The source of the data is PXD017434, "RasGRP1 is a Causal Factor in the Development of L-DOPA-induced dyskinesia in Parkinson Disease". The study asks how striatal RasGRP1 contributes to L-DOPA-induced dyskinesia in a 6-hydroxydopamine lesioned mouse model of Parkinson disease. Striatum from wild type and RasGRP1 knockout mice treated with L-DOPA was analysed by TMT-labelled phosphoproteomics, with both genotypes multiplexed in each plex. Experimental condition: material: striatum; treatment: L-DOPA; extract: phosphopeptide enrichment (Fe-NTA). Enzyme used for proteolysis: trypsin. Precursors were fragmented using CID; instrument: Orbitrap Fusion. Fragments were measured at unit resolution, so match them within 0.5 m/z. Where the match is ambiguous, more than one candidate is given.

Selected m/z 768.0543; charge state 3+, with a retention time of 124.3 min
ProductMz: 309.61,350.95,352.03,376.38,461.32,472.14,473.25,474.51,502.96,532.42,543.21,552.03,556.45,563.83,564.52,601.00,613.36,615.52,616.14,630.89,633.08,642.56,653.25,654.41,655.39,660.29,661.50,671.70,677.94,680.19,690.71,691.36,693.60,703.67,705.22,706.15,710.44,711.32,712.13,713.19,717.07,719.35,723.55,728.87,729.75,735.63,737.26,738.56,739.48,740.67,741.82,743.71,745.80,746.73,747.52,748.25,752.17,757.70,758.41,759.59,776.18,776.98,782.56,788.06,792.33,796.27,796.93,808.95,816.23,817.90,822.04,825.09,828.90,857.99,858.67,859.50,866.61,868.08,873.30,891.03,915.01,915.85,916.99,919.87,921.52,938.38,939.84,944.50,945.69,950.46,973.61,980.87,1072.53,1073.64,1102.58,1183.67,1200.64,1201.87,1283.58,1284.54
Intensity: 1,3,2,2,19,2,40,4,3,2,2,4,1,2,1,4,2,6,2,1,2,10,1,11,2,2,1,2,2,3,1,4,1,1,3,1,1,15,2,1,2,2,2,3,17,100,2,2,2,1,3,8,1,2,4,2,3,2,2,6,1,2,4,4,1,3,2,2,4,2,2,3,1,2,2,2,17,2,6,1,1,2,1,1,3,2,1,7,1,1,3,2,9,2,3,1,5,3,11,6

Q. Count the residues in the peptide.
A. 16 amino acid residues.

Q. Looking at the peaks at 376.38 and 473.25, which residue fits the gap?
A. Observed difference: 96.87. Matching residue: proline (P). Residue mass: 97.05.

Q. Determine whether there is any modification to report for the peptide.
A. Yes. To report: a TMT 6/10/11-plex tag on the N-terminus, phosphorylation on T10, phosphorylation on T14 and a TMT 6/10/11-plex tag on K16.

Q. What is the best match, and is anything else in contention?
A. (+229.16)-SETLVNAQQT(+79.97)PLGT(+79.97)PK(+229.16) - confident, 99%

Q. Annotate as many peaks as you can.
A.
376.38,y1 +K(+229.16)
473.25,y2 +P
654.41,y3 +T(+79.97)
711.32,y4 +G
921.52,y6 +PL
461.32,y6++
1102.58,y7 +T(+79.97)
1072.53,b8
1200.64,b9 +Q
1283.58,b10-H3PO4
642.56,b10-H3PO4++
747.52,b12-H3PO4++
866.61,b14-H3PO4++
735.63,precursor-H3PO4+++
655.39,y3 13C
712.13,y4 13C
1073.64,b8 13C
1284.54,b10-H3PO4 13C

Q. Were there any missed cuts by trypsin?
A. There are none.

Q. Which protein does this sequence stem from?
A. Paralemmin-1 (Palm, Q9Z0P4), residues 132 to 147.